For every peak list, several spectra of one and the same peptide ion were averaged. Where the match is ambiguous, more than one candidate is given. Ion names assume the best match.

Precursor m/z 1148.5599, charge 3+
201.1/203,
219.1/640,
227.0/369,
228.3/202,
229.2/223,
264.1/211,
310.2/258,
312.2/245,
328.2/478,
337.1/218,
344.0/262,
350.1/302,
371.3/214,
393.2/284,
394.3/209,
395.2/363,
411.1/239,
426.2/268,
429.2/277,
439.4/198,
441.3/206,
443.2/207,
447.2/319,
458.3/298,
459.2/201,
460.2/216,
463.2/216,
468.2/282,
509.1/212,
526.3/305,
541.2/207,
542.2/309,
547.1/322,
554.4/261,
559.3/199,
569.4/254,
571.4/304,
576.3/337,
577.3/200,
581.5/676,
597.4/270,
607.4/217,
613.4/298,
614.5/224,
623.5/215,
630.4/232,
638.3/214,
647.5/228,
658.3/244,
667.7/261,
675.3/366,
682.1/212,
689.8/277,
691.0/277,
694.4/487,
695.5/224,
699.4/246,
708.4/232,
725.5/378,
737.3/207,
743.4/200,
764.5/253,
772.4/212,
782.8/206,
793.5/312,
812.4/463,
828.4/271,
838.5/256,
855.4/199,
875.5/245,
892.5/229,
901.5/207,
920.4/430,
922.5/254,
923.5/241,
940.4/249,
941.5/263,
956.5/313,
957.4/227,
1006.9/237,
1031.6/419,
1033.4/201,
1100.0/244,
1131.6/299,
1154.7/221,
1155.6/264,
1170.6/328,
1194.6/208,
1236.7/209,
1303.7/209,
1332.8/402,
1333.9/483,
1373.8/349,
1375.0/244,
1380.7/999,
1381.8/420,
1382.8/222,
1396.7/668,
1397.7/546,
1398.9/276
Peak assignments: 201.1 [b2-H2O], 219.1 [b2], 395.2 [y3], 429.2 [b4-H2O], 447.2 [b4], 526.3 [y4], 576.3 [b5], 597.4 [y5], 675.3 [b6], 691.0 [y12++], 708.4 [y6-NH3], 725.5 [y6], 772.4 [b7-H2O], 812.4 [y7], 940.4 [y8], 1031.6 [b9], 1154.7 [y10], 1380.7 [y12], 1381.8 [y12 M+1]
Shortlist:
#1 AFLDEVDQLSQQNISM(ox)DLPETLQSQAML(+6)EK - 99%
Modified residues: oxidation on M16 and a heavy SILAC label on L28 | Monoisotopic mass: 3442.6579 Da | Intensity explained: 24% | Stretches of unproven order: A1-F2, L3-D4, D7-L9, S10-L18, P19-E20, T21-L22, L28-K30

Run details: Sampled organism(s): Escherichia coli. Fragmentation by HCD. Fragment tolerance: 0.5 m/z.